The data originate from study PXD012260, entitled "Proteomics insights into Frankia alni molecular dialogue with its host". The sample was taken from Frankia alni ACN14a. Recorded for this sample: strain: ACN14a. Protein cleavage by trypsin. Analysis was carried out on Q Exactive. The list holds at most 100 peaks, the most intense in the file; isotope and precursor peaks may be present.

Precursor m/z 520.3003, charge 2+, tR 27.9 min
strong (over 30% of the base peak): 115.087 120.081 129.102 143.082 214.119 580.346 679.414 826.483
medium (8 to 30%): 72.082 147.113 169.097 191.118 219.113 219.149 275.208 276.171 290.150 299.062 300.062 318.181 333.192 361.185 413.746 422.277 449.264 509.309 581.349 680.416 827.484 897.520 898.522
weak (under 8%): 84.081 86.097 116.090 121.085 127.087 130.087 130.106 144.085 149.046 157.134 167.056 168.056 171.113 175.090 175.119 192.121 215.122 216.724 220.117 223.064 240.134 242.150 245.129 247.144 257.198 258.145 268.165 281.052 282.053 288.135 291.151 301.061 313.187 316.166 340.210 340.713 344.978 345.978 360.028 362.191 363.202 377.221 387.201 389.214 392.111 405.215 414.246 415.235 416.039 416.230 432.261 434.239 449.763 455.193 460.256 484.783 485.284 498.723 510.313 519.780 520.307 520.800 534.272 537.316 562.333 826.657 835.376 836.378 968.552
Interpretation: AAAFVASFKK
Assignment confidence: 99%
Modifications: none; Molecular formula: C50H78N12O12; Calculated monoisotopic mass: 1038.5862 Da; Matched intensity: 83%; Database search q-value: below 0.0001; Protein match: Branched-chain amino acid ABC transporter (FRAAL0725, Q0RSR2); Order not shown by the fragments: none
Interpreted peaks: 147.113 -> y1; 275.208 -> y2; 422.277 -> y3; 509.309 -> y4; 580.346 -> y5; 679.414 -> y6; 340.210 -> y6(2+); 826.483 -> y7; 413.746 -> y7(2+); 897.520 -> y8; 449.264 -> y8(2+); 968.552 -> y9; 484.783 -> y9(2+); 143.082 -> b2; 214.119 -> b3; 361.185 -> b4; 460.256 -> b5; 129.102 -> y1-H2O; 130.087 -> y1-NH3; 257.198 -> y2-H2O; 562.333 -> y5-H2O; 115.087 -> a2; 333.192 -> a4; 432.261 -> a5; 171.113 -> int VA; 191.118 -> int AF-CO; 219.113 -> int AF; 219.149 -> int FV-CO; 240.134 -> int VAS-H2O; 247.144 -> int FV; 258.145 -> int VAS; 276.171 -> int FK; 290.150 -> int AAF; 318.181 -> int AFV; 363.202 -> int SFK; 405.215 -> int FVAS; 434.239 -> int ASFK; 72.082 -> Imm-V; 84.081 -> Imm-K-NH3; 120.081 -> Imm-F; 116.090 -> a2+i; 121.085 -> Imm-F+i; 130.106 -> y1-H2O+i; 144.085 -> b2+i; 192.121 -> int AF-CO+i; 215.122 -> b3+i; 220.117 -> int AF+i; 291.151 -> int AAF+i; 340.713 -> y6(2+)+i; 362.191 -> b4+i; 414.246 -> y7(2+)+i; 449.763 -> y8(2+)+i; 485.284 -> y9(2+)+i; 510.313 -> y4+i; 581.349 -> y5+i; 680.416 -> y6+i; 827.484 -> y7+i; 898.522 -> y8+i